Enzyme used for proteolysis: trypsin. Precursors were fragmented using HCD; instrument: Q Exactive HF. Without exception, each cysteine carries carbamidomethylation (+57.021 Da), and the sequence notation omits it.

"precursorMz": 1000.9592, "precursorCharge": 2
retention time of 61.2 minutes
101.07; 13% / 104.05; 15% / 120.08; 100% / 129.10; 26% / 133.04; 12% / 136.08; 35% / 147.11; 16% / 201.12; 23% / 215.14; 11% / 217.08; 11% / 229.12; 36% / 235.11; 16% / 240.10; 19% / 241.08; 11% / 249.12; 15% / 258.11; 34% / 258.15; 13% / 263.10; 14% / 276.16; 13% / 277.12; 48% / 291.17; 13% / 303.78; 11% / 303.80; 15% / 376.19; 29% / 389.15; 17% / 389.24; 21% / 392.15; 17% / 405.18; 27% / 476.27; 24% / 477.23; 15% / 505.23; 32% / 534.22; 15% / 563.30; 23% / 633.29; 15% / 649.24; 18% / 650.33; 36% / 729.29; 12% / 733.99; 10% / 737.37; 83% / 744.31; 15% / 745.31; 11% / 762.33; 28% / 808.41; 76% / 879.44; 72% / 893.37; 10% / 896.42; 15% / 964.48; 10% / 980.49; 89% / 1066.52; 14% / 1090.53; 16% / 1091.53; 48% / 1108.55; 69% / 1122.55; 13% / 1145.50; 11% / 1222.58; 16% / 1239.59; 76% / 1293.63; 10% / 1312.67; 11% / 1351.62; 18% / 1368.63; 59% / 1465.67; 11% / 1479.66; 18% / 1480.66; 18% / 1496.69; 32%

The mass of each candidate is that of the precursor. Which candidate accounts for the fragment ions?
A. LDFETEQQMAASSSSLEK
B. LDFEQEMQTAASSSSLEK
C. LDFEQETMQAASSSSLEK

Answer: B
Matched b and y ions: 13 for A, 20 for B and 17 for C.

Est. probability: 99%
Fragment matches:
immonium Q: 101.07
immonium M: 104.05
immonium F: 120.08
y1-H2O: 129.10
y1: 147.11
a2: 201.12
b2: 229.12
internal-DF-CO: 235.11
internal-EQ-H2O: 240.10
internal-FE-CO: 249.12
internal-EQ: 258.11
y2-H2O: 258.15
internal-DF: 263.10
y2: 276.16
internal-FE: 277.12
b3: 376.19
internal-QEM: 389.15
y3: 389.24
internal-DFE: 392.15
internal-FEQ: 405.18
y4: 476.27
a4: 477.23
b4: 505.23
internal-FEQE: 534.22
y5: 563.30
b5: 633.29
y6: 650.33
y7: 737.37
b6-NH3: 745.31
b6: 762.33
y8: 808.41
y9: 879.44
b7: 893.37
y10: 980.49
y11-NH3: 1091.53
y11: 1108.55
y12: 1239.59
y13-NH3: 1351.62
y13: 1368.63
y14-NH3: 1479.66
y14-NH3 iso1: 1480.66
y14: 1496.69